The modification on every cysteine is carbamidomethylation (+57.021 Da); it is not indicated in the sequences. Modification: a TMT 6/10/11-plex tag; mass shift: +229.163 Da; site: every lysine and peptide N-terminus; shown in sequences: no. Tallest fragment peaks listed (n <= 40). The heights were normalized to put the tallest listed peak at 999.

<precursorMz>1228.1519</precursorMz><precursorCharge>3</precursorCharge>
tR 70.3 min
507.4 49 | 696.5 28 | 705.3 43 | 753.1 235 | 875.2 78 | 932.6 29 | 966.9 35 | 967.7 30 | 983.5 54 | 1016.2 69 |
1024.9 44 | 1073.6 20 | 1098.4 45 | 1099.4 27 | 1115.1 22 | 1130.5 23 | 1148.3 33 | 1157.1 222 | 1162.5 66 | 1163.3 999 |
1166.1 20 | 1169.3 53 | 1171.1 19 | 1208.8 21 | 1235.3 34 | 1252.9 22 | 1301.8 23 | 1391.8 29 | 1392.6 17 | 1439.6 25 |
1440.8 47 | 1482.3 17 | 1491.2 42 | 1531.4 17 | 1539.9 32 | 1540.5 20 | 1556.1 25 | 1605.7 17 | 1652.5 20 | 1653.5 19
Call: QTMDYDDEET[Phospho]DS[Phospho]DEDIRETYGYDMK
Conf.: 0.98
Competing matches: none in contention
Mods: phosphorylation on T10 and phosphorylation on S12
Molecular formula: C141[13C]8H224N32[15N]2O66P2S2
Calculated monoisotopic mass: 3681.4343 Da
Precursor error: -0.1 ppm
Explained intensity: 32%
Protein: Lysine-specific demethylase 5A (KDM5A, P29375)
Protein positions: 1334-1358
Species: Homo sapiens
Measured neutral mass: 3681.434 Da
Order taken from the database: Q1-D4, Y5-D7, E8-T10, E14-D15, R17-D23, M24-K25
Interpreted peaks: 507.4 -> y_2, 696.5 -> y_9++, 705.3 -> b_4, 753.1 -> y_10++, 875.2 -> y_12++, 932.6 -> y_13++, 966.9 -> y_14-H3PO4++, 1016.2 -> y_14++, 1073.6 -> y_15++, 1098.4 -> b_7, 1099.4 -> b_7 13C, 1115.1 -> y_16-H3PO4++, 1301.8 -> y_19-H3PO4++, 1391.8 -> y_9, 1439.6 -> b_10-H3PO4, 1482.3 -> b_22-H3PO4++, 1539.9 -> b_23-H3PO4++, 1652.5 -> b_11, 1653.5 -> b_11 13C

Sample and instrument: Sample origin: Homo sapiens. Recorded for this sample: strain: HEK293T; material: cells; extract: phosphopeptide enrichment (Fe-NTA); fraction: 3. Peptides were produced with trypsin as the protease. Instrument: Orbitrap Fusion Lumos (fragmentation by CID). Fragment m/z values are accurate only to about 0.5.